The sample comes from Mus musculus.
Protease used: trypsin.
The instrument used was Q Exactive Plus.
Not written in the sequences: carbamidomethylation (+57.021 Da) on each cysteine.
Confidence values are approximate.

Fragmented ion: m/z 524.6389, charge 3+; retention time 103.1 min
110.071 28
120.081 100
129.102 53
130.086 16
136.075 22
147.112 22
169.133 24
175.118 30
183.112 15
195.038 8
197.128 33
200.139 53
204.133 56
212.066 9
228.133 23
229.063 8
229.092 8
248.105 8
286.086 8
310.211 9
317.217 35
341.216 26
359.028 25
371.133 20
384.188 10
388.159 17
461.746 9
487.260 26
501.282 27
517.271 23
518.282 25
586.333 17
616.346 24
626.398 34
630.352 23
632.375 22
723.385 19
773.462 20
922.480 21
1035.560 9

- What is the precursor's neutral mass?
  It comes to 1570.895 Da, via (m/z − 1.00728) × 3.

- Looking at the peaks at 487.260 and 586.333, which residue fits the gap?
  A residue mass of 99.068, that of valine (V), matches the observed gap of 99.073.

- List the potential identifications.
  1) NLLPVLAQHVAGPSR	0.99

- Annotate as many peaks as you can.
  110.071: Imm-H
175.118: y1+
200.139: a2+
228.133: b2+
310.211: int. LPV
341.216: b3+
461.746: y9++
487.260: y5+
518.282: y10++
586.333: y6+
616.346: y12++
723.385: y7+
922.480: y9+
1035.560: y10+

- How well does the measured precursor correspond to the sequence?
  m/z calculated: 524.6387. Resulting error: +0.3 ppm.